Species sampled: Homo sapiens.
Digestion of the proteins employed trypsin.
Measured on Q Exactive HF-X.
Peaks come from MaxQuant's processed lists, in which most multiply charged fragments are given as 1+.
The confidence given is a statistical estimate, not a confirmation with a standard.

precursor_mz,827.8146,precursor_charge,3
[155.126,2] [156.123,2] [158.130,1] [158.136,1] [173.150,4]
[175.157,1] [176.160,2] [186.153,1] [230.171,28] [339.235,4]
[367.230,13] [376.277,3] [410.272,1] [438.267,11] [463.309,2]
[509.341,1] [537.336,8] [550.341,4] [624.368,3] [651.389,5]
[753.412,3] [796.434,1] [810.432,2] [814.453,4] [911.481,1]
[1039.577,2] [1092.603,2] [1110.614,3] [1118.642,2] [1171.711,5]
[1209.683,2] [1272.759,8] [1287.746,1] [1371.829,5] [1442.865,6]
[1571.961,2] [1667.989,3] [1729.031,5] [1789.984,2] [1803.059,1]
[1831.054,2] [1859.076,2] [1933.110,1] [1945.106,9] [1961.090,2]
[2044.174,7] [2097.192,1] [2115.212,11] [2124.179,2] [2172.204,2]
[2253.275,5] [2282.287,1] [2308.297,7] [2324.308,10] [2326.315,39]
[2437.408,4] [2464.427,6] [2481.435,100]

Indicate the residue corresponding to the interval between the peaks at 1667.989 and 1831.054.
The observed gap, 163.065, agrees with the residue mass of tyrosine (Y), 163.063.

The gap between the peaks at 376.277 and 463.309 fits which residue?
That is a gap of 87.032, so it matches serine (S) (residue mass 87.032).

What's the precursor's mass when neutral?
In daltons, 2480.422, from (m/z − 1.00728) × 3.

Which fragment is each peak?
230.171 = whole tag, 376.277 = y1+, 463.309 = y2+, 550.341 = y3+, 651.389 = y4+, 814.453 = y5+, 1039.577 = b8+, 1092.603 = b9-H2O+, 1110.614 = b9+, 1171.711 = y6+, 1209.683 = b10+, 1272.759 = y7+, 1371.829 = y8+, 1442.865 = y9+, 1667.989 = b12+, 1803.059 = a13+, 1831.054 = b13+, 2481.435 = precursor+

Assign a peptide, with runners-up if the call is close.
#1 HAVSEGTK[+229.1629]AVTK[+229.1629]YTSSK[+229.1629] | 99%